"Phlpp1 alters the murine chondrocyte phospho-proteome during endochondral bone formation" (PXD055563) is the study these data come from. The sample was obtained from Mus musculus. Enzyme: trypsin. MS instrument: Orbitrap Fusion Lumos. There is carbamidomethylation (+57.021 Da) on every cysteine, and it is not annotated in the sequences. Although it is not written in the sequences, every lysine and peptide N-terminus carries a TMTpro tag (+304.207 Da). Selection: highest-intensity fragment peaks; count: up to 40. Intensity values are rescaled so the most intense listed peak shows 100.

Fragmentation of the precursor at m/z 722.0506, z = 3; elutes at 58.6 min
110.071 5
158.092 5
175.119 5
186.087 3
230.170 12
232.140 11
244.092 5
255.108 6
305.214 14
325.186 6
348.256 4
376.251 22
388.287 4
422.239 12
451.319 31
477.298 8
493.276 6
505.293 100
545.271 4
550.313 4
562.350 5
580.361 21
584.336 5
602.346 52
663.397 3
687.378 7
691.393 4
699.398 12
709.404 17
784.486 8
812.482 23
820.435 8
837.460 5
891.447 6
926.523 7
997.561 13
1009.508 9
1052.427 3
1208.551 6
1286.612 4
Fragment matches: 158.092 is NA-CO internal, 186.087 is NA internal, 244.092 is DQ internal, 305.214 is intact tag, 325.186 is PLN internal, 348.256 is a1+, 376.251 is b1+, 422.239 is PPLN internal, 451.319 is y1+, 477.298 is a2+, 493.276 is PPLNA internal, 505.293 is b2+, 562.350 is y2-H2O+, 580.361 is y2+, 584.336 is b3-H2O+, 602.346 is b3+, 691.393 is y3-H2O+, 699.398 is b4+, 709.404 is y3+, 784.486 is a5+, 812.482 is b5+, 820.435 is y4-NH3+, 837.460 is y4+, 926.523 is b6+, 997.561 is b7+, 1009.508 is y6+
Candidate: AEPPLNASAGDQEEK
Posterior probability: 0.99
Bonds covered: 12 of 14
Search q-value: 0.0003
Order not fixed by the main ion series: S8-A9, G10-D11